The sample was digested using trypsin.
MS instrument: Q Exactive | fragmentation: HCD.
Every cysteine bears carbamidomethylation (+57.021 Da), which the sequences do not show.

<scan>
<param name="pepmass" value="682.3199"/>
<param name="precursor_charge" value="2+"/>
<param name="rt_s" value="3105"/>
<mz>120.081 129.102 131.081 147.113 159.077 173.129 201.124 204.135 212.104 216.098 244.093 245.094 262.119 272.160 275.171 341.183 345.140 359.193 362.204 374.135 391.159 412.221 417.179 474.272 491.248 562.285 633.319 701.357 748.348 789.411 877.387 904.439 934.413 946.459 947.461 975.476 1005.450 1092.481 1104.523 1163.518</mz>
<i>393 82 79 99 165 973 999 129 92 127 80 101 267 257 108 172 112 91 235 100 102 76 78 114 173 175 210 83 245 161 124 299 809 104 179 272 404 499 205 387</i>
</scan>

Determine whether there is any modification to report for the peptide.
Yes, the following: deamidation on N8.

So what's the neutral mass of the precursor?
1362.625 Da. Working: subtract the proton mass 1.00728 from the m/z, then multiply by 2.

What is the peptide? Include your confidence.
SLASAGEN[Deamidated]AAEGTGK
Match probability: 99%

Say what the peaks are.
- 129.102: y_1-H2O
- 131.081: int(AS-CO)
- 147.113: y_1
- 159.077: int(AS)
- 173.129: a_2
- 201.124: b_2
- 204.135: y_2
- 216.098: int(SAG)
- 272.160: b_3
- 341.183: b_4-H2O
- 345.140: int(SAGE)
- 359.193: b_4
- 362.204: y_4
- 412.221: b_5-H2O
- 491.248: y_5
- 562.285: y_6
- 633.319: y_7
- 748.348: y_8
- 877.387: y_9
- 934.413: y_10
- 1005.450: y_11
- 1092.481: y_12
- 1163.518: y_13

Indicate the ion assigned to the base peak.
m/z 201.124 corresponds to b_2, i.e. the first 2 residues (SL), charge 1+.